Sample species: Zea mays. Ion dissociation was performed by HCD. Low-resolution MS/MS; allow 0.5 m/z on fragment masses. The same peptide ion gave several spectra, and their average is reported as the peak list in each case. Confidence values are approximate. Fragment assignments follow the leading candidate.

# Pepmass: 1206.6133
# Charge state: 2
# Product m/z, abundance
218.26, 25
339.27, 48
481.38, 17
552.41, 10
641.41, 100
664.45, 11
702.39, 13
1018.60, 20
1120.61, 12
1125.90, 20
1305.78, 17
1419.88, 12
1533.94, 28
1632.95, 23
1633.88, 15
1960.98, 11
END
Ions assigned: 218.26 y2, 339.27 b4, 481.38 a6, 552.41 a7, 641.41 y7, 664.45 b8-NH3, 1018.60 y10, 1305.78 y12, 1419.88 y13, 1533.94 y14, 1632.95 y15, 1633.88 y15 isotope, 1960.98 y19
Candidate peptides:
1) APIGIGATVVNNWTVYDGPGPN(+0.98)AK (confidence 90%)
Modifications: deamidation on N22
Order taken from the database: A1-G4, G6-V9, W13-T14, V15-D17, G18-N22, A23-K24